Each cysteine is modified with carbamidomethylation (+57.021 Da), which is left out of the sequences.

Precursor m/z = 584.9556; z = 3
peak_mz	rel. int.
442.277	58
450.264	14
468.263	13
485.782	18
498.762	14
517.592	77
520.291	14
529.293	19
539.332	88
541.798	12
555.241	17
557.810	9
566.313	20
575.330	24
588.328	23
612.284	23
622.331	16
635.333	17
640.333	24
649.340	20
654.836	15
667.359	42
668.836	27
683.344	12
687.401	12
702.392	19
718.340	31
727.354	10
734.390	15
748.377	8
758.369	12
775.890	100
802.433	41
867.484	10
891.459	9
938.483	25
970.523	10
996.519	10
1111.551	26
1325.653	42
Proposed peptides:
  TTPQDVDESICK(+14.02)FAK [0.80]
  TTPQDVDESICKFAK(+14.02) [0.05]
From protein: Small ribosomal subunit protein uS15z (RPS13A, P59223); Protein positions: 28-42; Taxon: Arabidopsis thaliana
Fragment matches under the best match:
667.359	y5
867.484	y7 +SI
996.519	y8 +E
498.762	y8^2
1111.551	y9 +D
1325.653	y11 +DV
727.354	y12^2 +Q
775.890	y13^2 +P
517.592	y13^3
718.340	y12-H2O^2
555.241	int. PQDVD

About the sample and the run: Sample origin: Arabidopsis thaliana. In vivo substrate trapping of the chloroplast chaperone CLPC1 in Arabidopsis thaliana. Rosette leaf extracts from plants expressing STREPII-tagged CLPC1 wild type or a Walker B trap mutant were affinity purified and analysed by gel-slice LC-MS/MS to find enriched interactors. Sample conditions: material: rosette leaf, StrepTactin affinity eluate. Digestion enzyme: trypsin. The instrument used was Q Exactive.